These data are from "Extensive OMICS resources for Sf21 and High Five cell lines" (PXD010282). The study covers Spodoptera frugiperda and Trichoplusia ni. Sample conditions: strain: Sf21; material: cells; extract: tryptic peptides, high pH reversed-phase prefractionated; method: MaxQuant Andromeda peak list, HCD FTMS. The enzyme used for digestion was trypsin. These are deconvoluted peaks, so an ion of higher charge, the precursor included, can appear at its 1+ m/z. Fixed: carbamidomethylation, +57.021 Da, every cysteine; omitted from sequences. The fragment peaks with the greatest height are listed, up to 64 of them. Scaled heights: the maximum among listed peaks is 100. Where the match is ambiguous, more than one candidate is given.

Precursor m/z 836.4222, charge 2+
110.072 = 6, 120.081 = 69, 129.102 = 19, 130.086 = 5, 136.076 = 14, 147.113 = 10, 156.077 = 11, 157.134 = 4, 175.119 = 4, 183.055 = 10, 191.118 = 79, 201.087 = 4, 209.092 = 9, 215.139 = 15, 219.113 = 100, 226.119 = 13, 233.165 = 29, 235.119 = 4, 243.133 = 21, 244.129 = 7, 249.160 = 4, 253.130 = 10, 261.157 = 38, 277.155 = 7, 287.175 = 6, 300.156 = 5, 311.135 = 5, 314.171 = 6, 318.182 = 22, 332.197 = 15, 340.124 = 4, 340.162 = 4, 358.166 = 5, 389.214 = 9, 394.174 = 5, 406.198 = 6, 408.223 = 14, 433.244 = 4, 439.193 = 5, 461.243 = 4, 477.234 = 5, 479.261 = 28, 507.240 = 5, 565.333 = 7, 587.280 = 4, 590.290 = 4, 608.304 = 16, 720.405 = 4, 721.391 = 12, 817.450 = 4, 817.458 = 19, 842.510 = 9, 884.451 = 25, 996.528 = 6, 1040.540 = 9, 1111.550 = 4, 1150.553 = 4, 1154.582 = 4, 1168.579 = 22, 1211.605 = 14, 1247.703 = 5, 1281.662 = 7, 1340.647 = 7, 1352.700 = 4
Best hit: AFLEGNGVYLEAFNK
Chance of being right: 0.99
Mods: none
Chemical formula: C78H114N18O23
Calculated mass: 1670.8304 Da
Precursor mass error: -0.3 ppm
Matched intensity: 68%
Bonds covered: 12 of 14
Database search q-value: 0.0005
Neutral mass: 1670.830 Da
Peaks accounted for: y1 = 147.11, y2 = 261.16, y3 = 408.22, y4 = 479.26, y5 = 608.30, y6 = 721.39, y7 = 884.45, y9 = 1040.54, y10 = 1154.58, y11 = 1211.61, y12 = 1340.65, b2 = 219.11, b3 = 332.20, b4 = 461.24, y1-18 = 129.10, y1-17 = 130.09, y2-17 = 244.13, y5-18 = 590.29, a2 = 191.12, a4 = 433.24, internal-EA = 201.09, internal-LE-28 = 215.14, internal-LE = 243.13, internal-YL-28 = 249.16, internal-YL = 277.16, internal-LEG = 300.16, internal-LEA = 314.17, internal-YLE = 406.20, internal-YLEA = 477.23, Imm-F = 120.08, Imm-Y = 136.08